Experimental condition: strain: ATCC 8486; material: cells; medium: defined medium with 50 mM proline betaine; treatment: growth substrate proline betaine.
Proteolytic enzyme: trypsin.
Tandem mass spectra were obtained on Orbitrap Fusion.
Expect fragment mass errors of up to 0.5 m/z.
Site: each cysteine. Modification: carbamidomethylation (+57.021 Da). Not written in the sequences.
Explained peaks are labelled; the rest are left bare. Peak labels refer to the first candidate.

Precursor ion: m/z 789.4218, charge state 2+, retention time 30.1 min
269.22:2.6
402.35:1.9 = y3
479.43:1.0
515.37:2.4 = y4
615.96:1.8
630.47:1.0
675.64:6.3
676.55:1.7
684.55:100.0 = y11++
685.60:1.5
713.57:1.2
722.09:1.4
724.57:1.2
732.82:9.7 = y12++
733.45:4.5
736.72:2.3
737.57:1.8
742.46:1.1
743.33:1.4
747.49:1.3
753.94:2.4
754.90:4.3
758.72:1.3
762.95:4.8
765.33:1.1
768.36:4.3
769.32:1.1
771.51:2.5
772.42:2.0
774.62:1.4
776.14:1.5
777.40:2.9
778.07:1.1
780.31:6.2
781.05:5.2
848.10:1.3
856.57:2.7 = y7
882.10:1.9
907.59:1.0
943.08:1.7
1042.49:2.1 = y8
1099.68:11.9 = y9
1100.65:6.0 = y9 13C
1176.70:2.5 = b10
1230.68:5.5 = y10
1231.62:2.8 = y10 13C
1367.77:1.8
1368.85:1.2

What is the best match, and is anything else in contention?
IPHMGWNNLIINR [high]

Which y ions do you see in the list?
y3, y4, y7, y8, y9, y10, y11 and y12.